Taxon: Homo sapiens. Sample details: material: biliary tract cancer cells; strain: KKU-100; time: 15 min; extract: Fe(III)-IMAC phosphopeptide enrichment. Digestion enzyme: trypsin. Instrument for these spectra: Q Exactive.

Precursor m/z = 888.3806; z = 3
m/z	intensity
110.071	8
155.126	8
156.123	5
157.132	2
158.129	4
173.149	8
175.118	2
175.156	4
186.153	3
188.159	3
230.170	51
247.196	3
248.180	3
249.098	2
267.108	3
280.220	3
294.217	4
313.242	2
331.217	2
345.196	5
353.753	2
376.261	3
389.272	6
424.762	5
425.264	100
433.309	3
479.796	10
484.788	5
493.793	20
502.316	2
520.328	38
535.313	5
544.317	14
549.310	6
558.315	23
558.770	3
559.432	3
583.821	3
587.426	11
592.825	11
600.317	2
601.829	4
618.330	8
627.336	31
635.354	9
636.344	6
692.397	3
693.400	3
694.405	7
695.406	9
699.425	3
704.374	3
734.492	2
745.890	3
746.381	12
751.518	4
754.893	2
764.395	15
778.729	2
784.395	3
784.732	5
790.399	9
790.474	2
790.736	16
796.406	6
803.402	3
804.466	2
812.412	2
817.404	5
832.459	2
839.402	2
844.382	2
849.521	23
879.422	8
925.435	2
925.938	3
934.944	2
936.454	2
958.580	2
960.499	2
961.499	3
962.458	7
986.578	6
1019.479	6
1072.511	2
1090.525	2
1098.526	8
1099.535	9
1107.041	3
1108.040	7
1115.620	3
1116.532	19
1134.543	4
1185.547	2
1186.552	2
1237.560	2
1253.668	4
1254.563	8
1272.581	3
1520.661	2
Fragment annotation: y3 (520.328) | y4 (635.354) | y5 (764.395) | y6 (879.422) | b1 (587.426) | b1²⁺ (294.217) | b2 (734.492) | b3 (849.521) | b3²⁺ (425.264) | b4 (986.578) | b4²⁺ (493.793) | b5 (1115.620) | b5²⁺ (558.315) | y3-H2O (502.316) | y4-NH3 (618.330) | y5-H2O (746.381) | y7-H3PO4 (962.458) | y8-H3PO4 (1019.479) | y9-H3PO4 (1116.532) | y9-H3PO4²⁺ (558.770) | b4-H2O²⁺ (484.788) | b5-H2O²⁺ (549.310) | b6-H3PO4²⁺ (592.825) | a1 (559.432) | a4 (958.580) | internal HE-H2O (249.098) | internal HE (267.108) | immonium H (110.071) | cleaved tag (230.170)
Possible identities:
- (tmt)-K(tmt)FDHES(ph)S(ph)PGT(ph)DEDK(tmt)SG (prob. 99%)
PTMs: a TMT 6/10/11-plex tag on the N-terminus, a TMT 6/10/11-plex tag on K1, phosphorylation on S6, phosphorylation on S7, phosphorylation on T10 and a TMT 6/10/11-plex tag on K14
Formula: C95[13C]12H169N23[15N]3O46P3
Theoretical neutral mass: 2662.1211 Da
Mass error: -0.4 ppm
Matched intensity: 56%
Measured neutral mass: 2662.120 Da